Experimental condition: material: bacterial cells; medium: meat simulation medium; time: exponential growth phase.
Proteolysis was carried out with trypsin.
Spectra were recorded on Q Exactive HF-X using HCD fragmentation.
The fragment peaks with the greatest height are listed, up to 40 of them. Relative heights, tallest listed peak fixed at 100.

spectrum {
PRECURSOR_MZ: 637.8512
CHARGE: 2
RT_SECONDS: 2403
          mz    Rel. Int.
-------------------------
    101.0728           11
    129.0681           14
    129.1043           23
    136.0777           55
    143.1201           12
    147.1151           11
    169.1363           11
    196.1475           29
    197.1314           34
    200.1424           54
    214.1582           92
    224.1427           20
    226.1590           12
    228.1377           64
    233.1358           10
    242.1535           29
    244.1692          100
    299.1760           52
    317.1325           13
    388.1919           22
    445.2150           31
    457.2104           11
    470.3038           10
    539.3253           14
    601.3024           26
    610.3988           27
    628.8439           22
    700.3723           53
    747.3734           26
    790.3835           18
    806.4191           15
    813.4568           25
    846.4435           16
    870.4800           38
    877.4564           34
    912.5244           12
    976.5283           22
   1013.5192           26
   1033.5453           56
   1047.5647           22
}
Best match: QIYGIVNQDPK
Match confidence: 0.90
Close rivals: none
Mods: none
Monoisotopic mass: 1273.6667 Da
Precursor error: +16.6 ppm
Cleavages seen: 7 of 10
Ion assignments: a1 = 101.0728; y1-H2O = 129.1043; Imm-Y = 136.0777; y1 = 147.1151; a2 = 214.1582; b2-H2O = 224.1427; y2-H2O = 226.1590; b2 = 242.1535; y2 = 244.1692; b3-NH3 = 388.1919; b4-NH3 = 445.2150; int VNQD = 457.2104; y5 = 601.3024; precursor-H2O++ = 628.8439; y6 = 700.3723; y7 = 813.4568; y8 = 870.4800; b9-H2O = 1013.5192; y9 = 1033.5453